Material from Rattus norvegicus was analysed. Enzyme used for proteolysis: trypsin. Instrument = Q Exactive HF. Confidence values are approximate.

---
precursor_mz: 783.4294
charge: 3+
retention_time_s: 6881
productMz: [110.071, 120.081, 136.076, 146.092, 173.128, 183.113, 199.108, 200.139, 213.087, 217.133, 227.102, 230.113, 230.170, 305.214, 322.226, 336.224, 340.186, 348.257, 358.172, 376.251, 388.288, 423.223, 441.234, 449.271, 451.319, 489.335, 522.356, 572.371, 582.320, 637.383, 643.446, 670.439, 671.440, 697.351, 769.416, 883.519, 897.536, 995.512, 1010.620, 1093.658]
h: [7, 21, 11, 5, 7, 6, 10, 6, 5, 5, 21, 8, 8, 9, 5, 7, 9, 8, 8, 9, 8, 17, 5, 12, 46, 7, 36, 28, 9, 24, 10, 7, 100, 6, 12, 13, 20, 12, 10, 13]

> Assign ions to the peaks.
b4-H3PO4 671.44, y1 451.32, y2 522.36, b3-H3PO4 572.37, y3 637.38, int PE 227.10, immonium F 120.08, b6-H3PO4 897.54, y5 883.52, b6 995.51, b4 769.42, b7-H3PO4 1010.62, int PE-CO 199.11, tag ion 305.21, b1 376.25, int PEL 340.19, int TQ 230.11, int TQQ 358.17, a1 348.26, b2 489.34, int PELTQQ 697.35, int PELT 441.23

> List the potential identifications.
1. [TMTpro]-ALT[Phospho]VPELTQQVFDAK[TMTpro] (confidence 0.99)

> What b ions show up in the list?
b1, b2, b4 and b6.

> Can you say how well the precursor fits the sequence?
With a calculated m/z of 783.4301, the error comes to -0.9 ppm.

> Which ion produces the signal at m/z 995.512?
That's b6 at m/z 995.512, in other words the first 6 residues (ALTVPE), charge 1+.